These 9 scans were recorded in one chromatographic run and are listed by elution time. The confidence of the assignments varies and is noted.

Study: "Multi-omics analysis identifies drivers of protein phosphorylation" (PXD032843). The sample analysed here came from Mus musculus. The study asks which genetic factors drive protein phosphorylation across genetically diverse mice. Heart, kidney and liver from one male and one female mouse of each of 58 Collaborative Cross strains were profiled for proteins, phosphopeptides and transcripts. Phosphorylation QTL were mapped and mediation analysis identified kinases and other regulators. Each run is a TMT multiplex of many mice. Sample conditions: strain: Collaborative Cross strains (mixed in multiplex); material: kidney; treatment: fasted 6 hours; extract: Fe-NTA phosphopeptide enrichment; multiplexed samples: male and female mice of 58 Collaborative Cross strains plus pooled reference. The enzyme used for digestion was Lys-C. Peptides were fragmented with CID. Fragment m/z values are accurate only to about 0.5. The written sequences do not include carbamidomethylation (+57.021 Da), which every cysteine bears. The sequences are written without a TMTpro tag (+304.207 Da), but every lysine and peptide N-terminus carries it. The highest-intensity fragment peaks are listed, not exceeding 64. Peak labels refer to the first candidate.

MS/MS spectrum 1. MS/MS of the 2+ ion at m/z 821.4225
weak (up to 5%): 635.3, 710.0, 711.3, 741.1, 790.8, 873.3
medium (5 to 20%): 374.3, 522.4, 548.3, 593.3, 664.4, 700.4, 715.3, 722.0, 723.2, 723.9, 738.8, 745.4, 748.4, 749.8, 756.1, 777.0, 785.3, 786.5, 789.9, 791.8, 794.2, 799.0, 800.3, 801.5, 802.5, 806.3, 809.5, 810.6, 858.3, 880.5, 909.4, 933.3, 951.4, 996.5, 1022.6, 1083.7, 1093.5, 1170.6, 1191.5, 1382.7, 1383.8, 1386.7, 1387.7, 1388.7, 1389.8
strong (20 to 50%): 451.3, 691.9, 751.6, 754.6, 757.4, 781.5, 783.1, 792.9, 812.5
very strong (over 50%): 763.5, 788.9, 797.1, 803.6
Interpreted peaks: 451.3 [y1], 522.4 [y2], 593.3 [y3], 664.4 [y4], 751.6 [y5], 909.4 [y7], 996.5 [y8], 1083.7 [y9], 1170.6 [y10], 1191.5 [b10], 548.3 [b3-H3PO4], 635.3 [b4-H3PO4], 715.3 [b4-H2O], 873.3 [b6-H2O], 880.5 [b7-H3PO4], 951.4 [b8-H3PO4], 1022.6 [b9-H3PO4], 1093.5 [b10-H3PO4], 812.5 [precursor-H2O++]
Proposed peptide: S[Phospho]SSSSASAAAK
Confidence: fairly confident, 90%
Other contenders: SS[Phospho]SSSASAAAK, doubtful, 10%
Molecular formula: C52[13C]14H115N14[15N]4O27P
Calculated monoisotopic mass: 1640.8268 Da
Precursor mass error: +2.2 ppm
Intensity explained: 23%
Cleavages seen: 9 of 10
Protein: Hydroxyacyl-coenzyme A dehydrogenase, mitochondrial (Hadh, Q61425)
Residues whose order the peaks leave open: S5-A6

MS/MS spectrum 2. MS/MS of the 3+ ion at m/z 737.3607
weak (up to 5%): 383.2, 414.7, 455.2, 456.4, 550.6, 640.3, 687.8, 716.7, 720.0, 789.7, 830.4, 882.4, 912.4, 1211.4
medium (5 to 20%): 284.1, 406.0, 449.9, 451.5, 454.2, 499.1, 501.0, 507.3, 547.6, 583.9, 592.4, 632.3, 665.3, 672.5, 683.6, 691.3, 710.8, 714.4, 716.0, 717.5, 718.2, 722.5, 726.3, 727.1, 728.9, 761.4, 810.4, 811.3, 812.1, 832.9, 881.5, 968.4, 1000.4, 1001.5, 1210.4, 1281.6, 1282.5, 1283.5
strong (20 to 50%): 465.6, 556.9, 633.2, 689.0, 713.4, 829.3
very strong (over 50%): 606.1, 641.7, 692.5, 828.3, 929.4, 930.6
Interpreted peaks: 633.2 [y5], 761.4 [y6], 929.4 [y8], 1000.4 [y9], 501.0 [y9++], 828.3 [b5], 1210.4 [b9], 606.1 [b9++], 1281.6 [b10], 641.7 [b10++], 912.4 [y8-NH3], 556.9 [b9-H3PO4++], 592.4 [b10-H3PO4++], 632.3 [a3 or b10-H2O++], 810.4 [b5-H2O or y16-H3PO4++], 968.4 [a7 or b16++], 829.3 [b5 isotope], 1001.5 [y9 isotope], 1211.4 [b9 isotope], 1282.5 [b10 isotope]
Proposed peptide: STS[Phospho]PAPADVAPAQEDLRT
Confidence: tentative, 60%
Other contenders: S[Phospho]TSPAPADVAPAQEDLRT, doubtful, 20%; ST[Phospho]SPAPADVAPAQEDLRT, doubtful, 10%
Protein: Ras GTPase-activating protein-binding protein 1 (G3bp1, P97855)

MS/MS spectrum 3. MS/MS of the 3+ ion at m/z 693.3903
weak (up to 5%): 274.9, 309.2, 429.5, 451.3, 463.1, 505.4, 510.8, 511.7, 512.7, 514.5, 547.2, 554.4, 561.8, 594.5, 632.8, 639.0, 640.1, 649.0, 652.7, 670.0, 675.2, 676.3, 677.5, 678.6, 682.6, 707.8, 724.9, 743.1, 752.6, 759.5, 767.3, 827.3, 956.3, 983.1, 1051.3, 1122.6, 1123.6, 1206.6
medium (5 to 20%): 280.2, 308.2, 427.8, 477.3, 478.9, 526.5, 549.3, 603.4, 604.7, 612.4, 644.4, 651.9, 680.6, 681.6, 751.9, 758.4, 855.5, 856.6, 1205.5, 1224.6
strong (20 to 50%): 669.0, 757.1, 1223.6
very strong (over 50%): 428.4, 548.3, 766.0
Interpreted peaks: 451.3 [y1], 548.3 [y2], 274.9 [y2++], 758.4 [y4], 855.5 [y5], 428.4 [y5++], 478.9 [y6++], 514.5 [y7++], 526.5 [b7++], 1122.6 [b8], 561.8 [b8++], 1223.6 [b9], 612.4 [b9++], 766.0 [b12++], 644.4 [y3-NH3], 680.6 [y11-H2O++], 477.3 [b7-H3PO4++], 1205.5 [b9-H2O], 651.9 [b10-H2O++], 757.1 [b12-H2O++], 603.4 [b3-H3PO4 or b9-H2O++], 549.3 [y2 isotope], 759.5 [y4 isotope], 856.6 [y5 isotope], 1123.6 [b8 isotope], 1206.6 [b9-H2O isotope], 1224.6 [b9 isotope]
Proposed peptide: SQT[Phospho]PPGVATPPIPK
Confidence: leaning, 80%
Other contenders: S[Phospho]QTPPGVATPPIPK, doubtful, 20%
Protein: Mediator of RNA polymerase II transcription subunit 1 (Med1, Q925J9)

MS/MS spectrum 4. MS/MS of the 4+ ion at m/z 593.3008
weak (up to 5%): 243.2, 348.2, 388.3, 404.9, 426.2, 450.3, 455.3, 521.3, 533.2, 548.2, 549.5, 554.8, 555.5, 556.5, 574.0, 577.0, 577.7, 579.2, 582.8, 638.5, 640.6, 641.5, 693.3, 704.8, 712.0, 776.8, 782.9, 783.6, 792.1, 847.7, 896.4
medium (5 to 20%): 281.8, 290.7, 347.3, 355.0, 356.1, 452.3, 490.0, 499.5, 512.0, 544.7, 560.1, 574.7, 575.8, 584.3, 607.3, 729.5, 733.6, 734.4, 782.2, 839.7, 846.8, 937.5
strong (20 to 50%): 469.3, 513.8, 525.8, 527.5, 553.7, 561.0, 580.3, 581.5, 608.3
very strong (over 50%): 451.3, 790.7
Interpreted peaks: 451.3 [y1], 580.3 [y2], 347.3 [y3++], 525.8 [y6++], 638.5 [y8++], 712.0 [y9++], 839.7 [b11++], 499.5 [b6-H3PO4++], 733.6 [b10-H3PO4++], 790.7 [b11-H3PO4++], 452.3 [y1 isotope], 581.5 [y2 isotope]
Proposed peptide: SLS[Phospho]FEM[Oxidation]QPDELLEK
Confidence: leaning, 65%
Other contenders: S[Phospho]LSFEM[Oxidation]QPDELLEK, doubtful, 30%
Protein: Influenza virus NS1A-binding protein homolog (Ivns1abp, Q920Q8)

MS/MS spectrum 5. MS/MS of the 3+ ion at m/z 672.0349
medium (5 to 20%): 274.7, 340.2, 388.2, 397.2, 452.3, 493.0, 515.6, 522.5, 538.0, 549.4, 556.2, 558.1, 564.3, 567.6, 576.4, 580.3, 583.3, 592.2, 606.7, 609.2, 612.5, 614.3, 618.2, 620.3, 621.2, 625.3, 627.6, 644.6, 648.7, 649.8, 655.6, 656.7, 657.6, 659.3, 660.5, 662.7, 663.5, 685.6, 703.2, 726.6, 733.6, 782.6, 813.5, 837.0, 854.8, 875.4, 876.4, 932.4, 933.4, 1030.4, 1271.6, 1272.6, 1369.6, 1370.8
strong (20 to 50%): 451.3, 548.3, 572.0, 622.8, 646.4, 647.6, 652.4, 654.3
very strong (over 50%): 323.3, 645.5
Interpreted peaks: 451.3 [y1], 548.3 [y2], 274.7 [y2++], 645.5 [y3], 323.3 [y3++], 493.0 [y6++], 614.3 [y8++], 620.3 [b3], 1030.4 [b6], 564.3 [b7++], 621.2 [b8++], 1369.6 [b9], 685.6 [b9++], 782.6 [b11++], 875.4 [b5-H3PO4], 932.4 [b6-H3PO4], 572.0 [b8-H3PO4++], 1271.6 [b9-H3PO4], 733.6 [b11-H3PO4++], 515.6 [b7-H3PO4++ or b6++], 452.3 [y1 isotope], 549.4 [y2 isotope], 646.4 [y3 isotope], 876.4 [b5-H3PO4 isotope], 933.4 [b6-H3PO4 isotope], 1272.6 [b9-H3PO4 isotope], 1370.8 [b9 isotope]
Proposed peptide: TTIS[Phospho]WGPLEPPK
Confidence: fairly confident, 85%
Other contenders: TT[Phospho]ISWGPLEPPK, doubtful, 10%
Molecular formula: C78[13C]14H147N16[15N]4O27P
Calculated monoisotopic mass: 2013.0833 Da
Precursor mass error: -0.2 ppm
Intensity explained: 53%
Cleavages seen: 8 of 11
Protein: Rho guanine nucleotide exchange factor 7 (Arhgef7, Q9ES28)
Residues whose order the peaks leave open: T1-I3, W5-G6

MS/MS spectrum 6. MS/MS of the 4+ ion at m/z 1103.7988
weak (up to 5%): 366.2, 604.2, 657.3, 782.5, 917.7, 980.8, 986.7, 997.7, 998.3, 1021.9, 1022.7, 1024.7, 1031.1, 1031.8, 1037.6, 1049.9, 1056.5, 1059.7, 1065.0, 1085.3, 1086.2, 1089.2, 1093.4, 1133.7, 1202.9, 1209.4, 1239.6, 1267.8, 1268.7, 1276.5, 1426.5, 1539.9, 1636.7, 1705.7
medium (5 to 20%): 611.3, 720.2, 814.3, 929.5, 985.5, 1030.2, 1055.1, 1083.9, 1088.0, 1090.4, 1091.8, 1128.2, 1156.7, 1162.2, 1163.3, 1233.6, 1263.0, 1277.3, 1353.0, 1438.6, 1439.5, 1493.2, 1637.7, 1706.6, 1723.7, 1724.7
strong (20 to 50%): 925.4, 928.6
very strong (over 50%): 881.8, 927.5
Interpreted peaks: 611.3 [y2], 985.5 [y6], 1438.6 [y10], 720.2 [y10++], 881.8 [y13++], 925.4 [y14++], 1030.2 [y16++], 1088.0 [y17++], 604.2 [b3], 814.3 [b5], 927.5 [b6], 1024.7 [b7], 1055.1 [b17++], 1128.2 [b19-H3PO4++], 1276.5 [b22-H3PO4++], 928.6 [b6 isotope], 986.7 [y6 isotope], 1439.5 [y10 isotope]
Proposed peptide: APMPLLPS[Phospho]PPPPEPESSEDPISPPEPQDLSSSICK as its M+1 isotope
Confidence: leaning, 65%
Other contenders: APMPLLPSPPPPEPES[Phospho]SEDPISPPEPQDLSSSICK as its M+1 isotope, doubtful, 10%; APMPLLPSPPPPEPESS[Phospho]EDPISPPEPQDLSSSICK as its M+1 isotope, doubtful, 5%
Protein: Methyl-CpG-binding protein 2 (Mecp2, Q9Z2D6)

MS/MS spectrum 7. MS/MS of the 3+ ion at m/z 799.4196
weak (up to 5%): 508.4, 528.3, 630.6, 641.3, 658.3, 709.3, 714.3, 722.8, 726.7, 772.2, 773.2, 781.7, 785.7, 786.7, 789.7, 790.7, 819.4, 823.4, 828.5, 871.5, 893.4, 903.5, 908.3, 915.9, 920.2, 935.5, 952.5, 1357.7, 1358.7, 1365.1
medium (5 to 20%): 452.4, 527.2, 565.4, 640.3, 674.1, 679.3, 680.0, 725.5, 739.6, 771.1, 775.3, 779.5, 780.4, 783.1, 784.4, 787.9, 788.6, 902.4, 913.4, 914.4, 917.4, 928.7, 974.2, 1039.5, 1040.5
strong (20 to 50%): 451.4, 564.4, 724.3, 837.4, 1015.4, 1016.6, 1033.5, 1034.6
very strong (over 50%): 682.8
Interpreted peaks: 451.4 [y1], 527.2 [y7++], 682.8 [y10++], 952.5 [y15++], 780.4 [b12++], 674.1 [y10-H2O++], 837.4 [y5 or b13++], 452.4 [y1 isotope]
Proposed peptide: MGDYGFGVLVQ[Deamidated]SNTGNK
Confidence: doubtful, 20%
Other contenders: MGDYGFGVLVQSNTGN[Deamidated]K, doubtful, 5%; none of these, leaning, 75%

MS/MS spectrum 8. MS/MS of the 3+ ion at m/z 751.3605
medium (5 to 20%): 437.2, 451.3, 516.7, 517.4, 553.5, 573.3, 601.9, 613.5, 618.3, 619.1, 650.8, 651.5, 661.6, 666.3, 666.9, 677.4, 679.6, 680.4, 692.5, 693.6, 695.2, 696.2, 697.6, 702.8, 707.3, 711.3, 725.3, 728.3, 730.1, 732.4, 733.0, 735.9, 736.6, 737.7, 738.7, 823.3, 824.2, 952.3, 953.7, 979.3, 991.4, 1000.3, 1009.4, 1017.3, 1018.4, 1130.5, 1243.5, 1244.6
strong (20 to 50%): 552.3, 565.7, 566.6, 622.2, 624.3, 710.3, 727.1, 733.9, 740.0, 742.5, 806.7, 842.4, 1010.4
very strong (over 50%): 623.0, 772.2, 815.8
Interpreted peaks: 437.2 [y3], 552.3 [y4], 710.3 [y6], 823.3 [y7], 952.3 [y8], 1009.4 [y9], 618.3 [y11++], 1017.3 [b6], 1130.5 [b7], 1243.5 [b8], 622.2 [b8++], 650.8 [b9++], 772.2 [b11++], 815.8 [b12++], 991.4 [y9-H2O], 573.3 [b8-H3PO4++], 613.5 [b8-H2O++], 601.9 [b9-H3PO4++], 666.3 [b10-H3PO4++], 711.3 [y6 isotope], 1018.4 [b6 isotope]
Proposed peptide: SLS[Phospho]ESELIGELSADFDR
Confidence: tentative, 45%
Other contenders: SLSES[Phospho]ELIGELSADFDR, doubtful, 30%; S[Phospho]LSESELIGELSADFDR, doubtful, 20%
Protein: Calpastatin (Cast, P51125)

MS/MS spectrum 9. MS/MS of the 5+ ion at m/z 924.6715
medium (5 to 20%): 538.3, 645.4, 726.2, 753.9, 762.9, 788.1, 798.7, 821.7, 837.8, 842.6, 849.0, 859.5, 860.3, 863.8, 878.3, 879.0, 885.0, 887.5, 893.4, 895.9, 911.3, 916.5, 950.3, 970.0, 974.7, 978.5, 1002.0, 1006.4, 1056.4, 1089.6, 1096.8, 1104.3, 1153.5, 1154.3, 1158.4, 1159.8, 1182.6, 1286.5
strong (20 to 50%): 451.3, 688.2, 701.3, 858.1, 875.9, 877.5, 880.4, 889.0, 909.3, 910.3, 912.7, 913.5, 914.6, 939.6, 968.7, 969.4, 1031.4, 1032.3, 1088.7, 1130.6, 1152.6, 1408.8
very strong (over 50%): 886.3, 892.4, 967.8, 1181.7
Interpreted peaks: 451.3 [y1], 538.3 [y2], 701.3 [y3], 1158.4 [y20++], 1031.4 [b12++], 1152.6 [b14++], 1286.5 [b17++]
Proposed peptide: KLDDQS[Phospho]EDEALELEGPLIMPGSGSIYSSPGLYSK as its M+1 isotope
Confidence: doubtful, 35%
Other contenders: KLDDQ[Deamidated]S[Phospho]EDEALELEGPLIMPGSGSIYSSPGLYSK, doubtful, 20%; KLDDQSEDEALELEGPLIMPGSGSIYSS[Phospho]PGLYSK as its M+1 isotope, doubtful, 10%; KLDDQSEDEALELEGPLIMPGSGSIYS[Phospho]SPGLYSK as its M+1 isotope, doubtful, 5%; none of these, doubtful, 30%